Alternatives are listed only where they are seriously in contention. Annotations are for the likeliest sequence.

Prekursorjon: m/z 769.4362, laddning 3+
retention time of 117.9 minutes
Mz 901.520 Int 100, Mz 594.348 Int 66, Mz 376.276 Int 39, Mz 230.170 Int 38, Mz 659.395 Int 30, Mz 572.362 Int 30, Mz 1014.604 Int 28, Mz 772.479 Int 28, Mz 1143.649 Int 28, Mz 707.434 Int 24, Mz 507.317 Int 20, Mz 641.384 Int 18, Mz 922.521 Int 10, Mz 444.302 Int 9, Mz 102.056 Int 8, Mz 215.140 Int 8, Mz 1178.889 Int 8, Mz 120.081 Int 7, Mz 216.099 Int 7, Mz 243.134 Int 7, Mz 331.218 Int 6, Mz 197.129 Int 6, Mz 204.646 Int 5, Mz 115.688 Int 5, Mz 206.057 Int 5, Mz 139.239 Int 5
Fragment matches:
* 376.276 = y1+
* 507.317 = y2+
* 594.348 = y3+
* 707.434 = y4+
* 922.521 = y6+
* 331.218 = b1+
* 444.302 = b2+
* 572.362 = b3+
* 659.395 = b4+
* 772.479 = b5+
* 901.520 = b6+
* 1014.604 = b7+
* 1143.649 = b8+
* 641.384 = b4-H2O+
* 215.140 = internal LE-CO
* 216.099 = internal QS
* 243.134 = internal LE
* 102.056 = immonium E
* 230.170 = whole tag
First choice: [TMT6plex]-TLQSLEIELQSQLSMK[TMT6plex]
Confidence: high
Mods: a TMT 6/10/11-plex tag on the N-terminus and a TMT 6/10/11-plex tag on K16
Chemical formula: C95[13C]8H178N22[15N]2O32S
Error: -4.4 ppm
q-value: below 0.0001
Precursor neutral mass: 2305.287 Da
Order not fixed by the main ion series: L9-Q10, S11-Q12

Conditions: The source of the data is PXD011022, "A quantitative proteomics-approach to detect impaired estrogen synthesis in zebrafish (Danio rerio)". The sample was obtained from Danio rerio. Sample conditions: material: testis; time: 21 days exposure. Protease for the digest: trypsin. The spectra were recorded on Q Exactive.